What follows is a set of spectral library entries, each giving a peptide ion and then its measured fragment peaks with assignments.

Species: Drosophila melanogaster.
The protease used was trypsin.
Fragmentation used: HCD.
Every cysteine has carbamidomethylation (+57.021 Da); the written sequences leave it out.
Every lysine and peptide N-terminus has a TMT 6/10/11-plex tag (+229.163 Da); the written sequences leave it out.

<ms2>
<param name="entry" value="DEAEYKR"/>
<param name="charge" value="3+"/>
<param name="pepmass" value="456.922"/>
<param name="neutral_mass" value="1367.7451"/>
<mz>110.072 112.087 115.087 116.071 120.081 134.077 136.076 158.093 160.052 167.082 173.092 173.150 175.119 176.160 181.098 186.153 188.160 209.093 212.103 221.155 230.170 235.083 245.077 247.108 248.181 252.110 262.674 267.110 269.125 273.213 286.151 287.136 304.162 313.245 330.271 331.218 334.185 343.191 345.198 348.224 359.213 376.277 378.727 386.261 416.235 417.247 432.267 446.245 448.265 460.262 462.778 463.279 472.345 474.241 475.001 476.776 503.780 512.786 515.351 517.284 521.330 531.290 545.278 570.300 573.347 583.828 590.373 597.303 597.806 597.826 598.811 605.818 606.318 607.822 628.307 635.409 635.830 636.834 645.333 646.327 656.305 674.321 678.414 685.374 741.402 742.386 807.458 809.388 837.385 854.411 867.438 870.446 985.472 1040.526 1042.495 1052.504 1054.505 1056.504 1058.526 1060.517</mz>
<int>652 185 144 155 47 44 593 211 55 53 58 77 999 48 51 59 55 47 101 99 895 66 55 43 71 85 60 45 56 75 56 47 174 47 45 72 54 50 351 278 152 84 53 106 42 101 53 181 257 226 155 169 57 520 178 91 64 402 231 119 60 71 442 221 74 168 46 50 64 62 169 144 376 754 52 60 44 65 58 174 57 493 125 75 56 77 55 61 139 192 49 107 51 49 88 84 125 81 148 345</int>
<assignment>"" "immonium R-NH3" "" "" "" "" "immonium Y" "y1-NH3" "" "" "" "" "y1" "" "" "" "" "" "" "" "intact tag" "" "" "" "" "" "" "" "" "" "" "" "" "" "" "" "" "" "b1" "y3^2" "" "" "" "" "" "" "" "a2" "y5^2" "" "" "" "" "b2" "" "" "y6-H2O^2" "y6^2" "y2-NH3" "a3" "" "" "b3" "" "" "" "" "" "" "b6^2" "" "" "" "" "" "" "" "" "" "a4" "b4-H2O" "b4" "y3-NH3" "" "" "" "y4-NH3" "a5" "b5" "" "" "" "" "" "" "" "" "" "" ""</assignment>
</ms2>
How sure: 98%

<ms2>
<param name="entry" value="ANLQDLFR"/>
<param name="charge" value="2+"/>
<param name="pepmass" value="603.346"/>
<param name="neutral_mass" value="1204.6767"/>
<mz>101.071 103.055 106.106 106.112 110.072 112.087 115.087 116.071 120.081 120.728 120.731 136.076 138.587 138.592 138.599 157.108 158.093 160.732 160.736 166.087 175.119 176.160 183.113 186.087 186.153 188.160 188.639 190.098 199.071 200.140 201.123 202.028 227.066 228.134 229.093 229.118 230.170 230.176 233.165 240.098 242.150 242.160 244.093 248.181 254.151 257.124 258.122 260.134 261.160 262.154 273.212 294.145 301.207 305.161 314.171 322.140 322.187 340.150 343.210 343.255 349.244 356.192 357.177 367.162 370.208 376.276 387.255 400.235 415.250 418.245 435.272 454.193 471.221 500.339 528.335 533.273 545.362 550.299 559.365 577.318 578.322 628.396 656.393 661.331 678.359 691.408 699.435 754.393 771.420 791.441 869.630 884.504 905.488 976.519 1030.529 1047.558 1048.557 1050.568 1051.563 1056.267</mz>
<int>45 61 47 33 34 141 102 151 770 48 37 67 37 59 36 51 357 41 32 37 999 41 39 59 91 150 50 255 39 149 65 31 40 150 40 44 881 69 186 44 57 60 135 37 34 104 67 33 58 56 186 32 300 274 34 36 118 73 31 33 52 107 183 34 37 60 90 48 691 70 672 63 79 251 278 60 70 51 32 73 75 45 170 45 45 42 102 82 816 54 31 33 35 69 57 155 181 61 68 32</int>
<assignment>"immonium Q" "" "" "" "" "immonium R-NH3" "" "" "immonium F" "" "" "" "" "" "" "y1-H2O" "y1-NH3" "" "" "" "y1" "" "" "" "" "" "" "" "" "NL-CO internal" "DL-CO internal" "" "" "NL internal" "" "DL internal" "intact tag" "" "LF-CO internal" "" "LQ internal" "" "QD internal" "" "" "" "" "" "LF internal" "" "a1" "" "b1" "y2-NH3" "" "" "y2" "" "" "" "" "NLQ internal" "LQD internal" "" "" "" "a2" "" "b2" "y3-NH3" "y3" "" "NLQD internal" "a3" "b3" "y4-NH3" "" "y4" "" "" "" "a4" "b4" "y5-NH3" "y5" "" "" "b5-NH3" "b5" "y6" "" "b6" "y7" "" "" "" "" "" "" ""</assignment>
</ms2>
How sure: 99%

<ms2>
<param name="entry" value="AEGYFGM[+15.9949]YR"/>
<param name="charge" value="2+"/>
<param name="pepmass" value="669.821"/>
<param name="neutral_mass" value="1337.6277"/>
<mz>110.072 112.087 113.071 115.087 116.071 120.081 132.081 136.076 147.113 155.081 158.093 159.092 159.100 169.097 173.129 173.150 175.119 176.160 181.097 183.149 185.092 186.153 187.072 188.160 201.124 205.097 206.093 212.104 213.087 219.113 225.099 227.855 230.170 248.181 273.212 288.134 292.177 301.207 304.129 321.156 329.194 329.240 331.218 336.167 338.183 350.135 364.162 368.160 376.277 393.190 402.256 404.194 421.220 430.251 436.207 444.303 451.198 457.289 461.215 478.242 487.273 507.231 513.323 531.335 536.771 549.289 583.278 597.279 608.283 622.341 625.311 628.817 637.823 644.422 650.336 662.311 663.367 731.451 769.410 788.374 797.405 825.448 845.396 854.426 888.418 909.464 911.445 937.464 956.427 974.438 1008.581 1045.475 1046.518 1072.530 1099.488 1102.498 1116.513 1119.522 1120.521 1161.541</mz>
<int>111 85 17 45 76 292 17 522 24 17 138 88 86 17 22 26 392 41 16 18 18 29 19 51 23 18 84 21 19 49 16 18 470 18 92 42 56 128 31 169 18 22 34 65 129 26 21 17 55 46 82 45 26 136 26 28 18 38 58 46 159 16 18 57 29 47 26 19 42 305 46 36 999 32 411 49 59 18 193 24 159 19 229 349 29 39 31 155 17 113 23 112 108 25 83 51 351 232 276 21</int>
<assignment>"" "immonium R-NH3" "" "" "" "immonium F" "" "immonium Y" "" "" "y1-NH3" "" "" "" "" "" "y1" "" "" "" "" "" "" "" "" "" "" "" "" "" "" "" "intact tag" "" "a1" "" "" "b1" "" "y2-NH3" "" "" "" "" "y2" "EGY internal" "" "GYF internal" "" "" "a2" "" "y3-CH4SO" "b2" "" "" "" "" "" "y4-CH4SO" "b3" "" "" "" "" "" "" "" "" "a4" "y5-CH4SO" "" "precursor-CH4SO^2" "" "b4" "" "" "" "a5" "y6-CH4SO" "b5" "" "y7-CH4SO" "b6" "" "" "" "b7-CH4SO" "" "y8-CH4SO" "" "" "" "" "" "" "" "" "" ""</assignment>
</ms2>
How sure: 99%